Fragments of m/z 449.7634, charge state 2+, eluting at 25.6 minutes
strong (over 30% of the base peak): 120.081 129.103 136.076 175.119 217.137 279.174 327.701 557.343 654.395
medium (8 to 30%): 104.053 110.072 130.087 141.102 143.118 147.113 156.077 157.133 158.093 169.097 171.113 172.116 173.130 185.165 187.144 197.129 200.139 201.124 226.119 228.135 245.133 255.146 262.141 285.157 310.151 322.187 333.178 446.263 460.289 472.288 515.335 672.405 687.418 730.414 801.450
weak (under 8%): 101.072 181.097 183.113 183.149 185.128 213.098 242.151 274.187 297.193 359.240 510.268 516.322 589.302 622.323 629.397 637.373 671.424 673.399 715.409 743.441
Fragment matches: 175.119 y1, 359.240 y3, 460.289 y4, 557.343 y5, 279.174 y5²⁺, 654.395 y6, 327.701 y6²⁺, 245.133 b2, 158.093 y1-NH3, 637.373 y6-NH3, 217.137 a2, 157.133 internal IA-CO, 185.128 internal IA, 104.053 immonium M
Call: MLPPTIAR (prob. 98%)
Calculated monoisotopic mass: 897.5106 Da; Share of listed intensity explained: 43%; Termini: one end was not made by the enzyme; Residues whose order the peaks leave open: M1-L2, I6-A7

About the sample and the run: The peptides come from proteins digested with trypsin. Instrument | Q Exactive.